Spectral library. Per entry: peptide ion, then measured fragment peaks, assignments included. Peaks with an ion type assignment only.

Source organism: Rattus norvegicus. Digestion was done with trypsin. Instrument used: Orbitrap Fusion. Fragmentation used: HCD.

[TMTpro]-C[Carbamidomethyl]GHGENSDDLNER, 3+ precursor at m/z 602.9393
167.093	141	GH-CO internal
175.119	999	y1
195.088	120	GH internal
305.215	130	cleaved tag
330.167	386	b3^2
358.678	188	b4^2
465.246	348	b1
522.268	541	b2
531.289	618	y4
638.764	100	b9^2
646.317	359	y5
962.422	100	y8
1148.482	347	y10
Est. probability: 0.99

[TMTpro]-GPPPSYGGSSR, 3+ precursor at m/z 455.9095
136.076	171	immonium Y
158.093	45	y1-NH3
175.119	92	y1
185.092	13	PS internal
202.083	13	GGS internal
245.125	24	y2-NH3
305.215	64	cleaved tag
332.157	13	y3-NH3
334.241	29	a1
362.237	999	b1
406.205	20	y4
446.200	18	y5-NH3
459.290	47	b2
463.227	130	y5
626.291	51	y6
695.313	12	y7-H2O
713.323	67	y7
722.416	16	b5-H2O
792.365	50	y8-H2O
810.375	105	y8
Est. probability: 0.99

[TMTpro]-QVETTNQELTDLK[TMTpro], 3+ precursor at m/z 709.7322
185.093	89	TT-H2O internal
187.145	33	LT-CO internal
197.129	52	LT-H2O internal
198.088	59	TN-H2O internal
199.072	36	TD-H2O internal
203.103	47	TT internal
215.140	85	LT internal
216.098	100	TN internal
217.083	67	TD internal
230.114	47	QE-CO internal
240.098	62	QE-H2O internal
243.109	138	NQ internal
258.109	122	QE internal
305.215	241	cleaved tag
312.156	54	VET-H2O internal
330.166	32	VET internal
344.157	39	TNQ internal
372.153	64	NQE internal
405.279	91	a1
433.274	740	b1
451.321	999	y1
504.348	106	a2
532.343	613	b2
564.406	482	y2
633.391	84	a3
661.386	813	b3
679.433	314	y3
734.439	44	a4
744.423	182	b4-H2O
762.434	381	b4
780.481	351	y4
835.485	35	a5
845.470	170	b5-H2O
863.482	218	b5
893.565	112	y5
959.513	47	b6-H2O
977.525	186	b6
1022.608	28	y6
1105.584	42	b7
1234.626	40	b8
Est. probability: 0.99

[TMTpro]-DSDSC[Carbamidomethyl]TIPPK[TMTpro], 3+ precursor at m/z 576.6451
274.690	384	y2^2
305.215	282	cleaved tag
323.217	436	y3^2
420.242	270	b1
451.321	901	y1
479.281	24	a2
489.264	101	b2-H2O
507.274	137	b2
548.374	999	y2
604.291	30	b3-H2O
622.302	878	b3
645.427	618	y3
691.323	89	b4-H2O
709.332	213	b4
841.369	138	a5
869.364	182	b5
942.416	109	a6
952.402	296	b6-H2O
970.412	130	b6
Est. probability: 0.99

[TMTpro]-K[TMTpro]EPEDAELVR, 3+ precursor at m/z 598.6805
157.108	31	y1-H2O
158.092	101	y1-NH3
175.119	760	y1
257.161	113	y2-NH3
274.187	85	y2
305.215	175	cleaved tag
314.171	70	AEL internal
316.114	30	EDA internal
342.129	91	PED internal
369.262	49	b1^2
370.245	56	y3-NH3
387.271	286	y3
413.167	26	PEDA internal
433.783	157	b2^2
516.314	39	y4
542.209	68	PEDAE internal
546.831	41	b4^2
587.351	999	y5
604.345	247	b5^2
639.863	109	b6^2
702.378	130	y6
704.384	220	b7^2
704.885	230	b7^2+i
928.473	383	y8
1039.503	38	y9-H2O
1057.516	75	y9
Est. probability: 0.99

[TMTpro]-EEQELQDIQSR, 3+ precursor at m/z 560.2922
158.093	176	y1-NH3
175.119	323	y1
188.104	15	QS-CO internal
198.088	70	QS-H2O internal
201.124	145	DI-CO internal
216.099	53	QS internal
229.119	62	DI internal
240.098	135	EQ-H2O internal
242.150	154	LQ internal
244.093	194	QD internal
245.125	105	y2-NH3
258.109	66	EQ internal
262.151	239	y2
305.215	290	cleaved tag
329.183	15	IQS internal
357.178	236	LQD internal
364.689	78	y6-H2O^2
372.200	59	y3-H2O
373.184	178	y3-NH3
390.210	265	y3
406.263	144	a1
434.258	999	b1
485.283	15	y4-H2O
486.268	13	y4-NH3
503.295	835	y4
535.306	180	a2
545.290	65	b2-H2O
563.301	800	b2
600.311	11	y5-H2O
601.297	20	y5-NH3
618.322	635	y5
663.365	169	a3
673.349	46	b3-H2O
691.360	647	b3
728.371	90	y6-H2O
729.353	297	y6-NH3
746.381	595	y6
792.407	229	a4
802.391	16	b4-H2O
803.375	71	b4-NH3
820.402	575	b4
859.464	169	y7
905.488	17	a5
933.486	18	b5
970.498	17	y8-H2O
988.507	66	y8
Est. probability: 0.99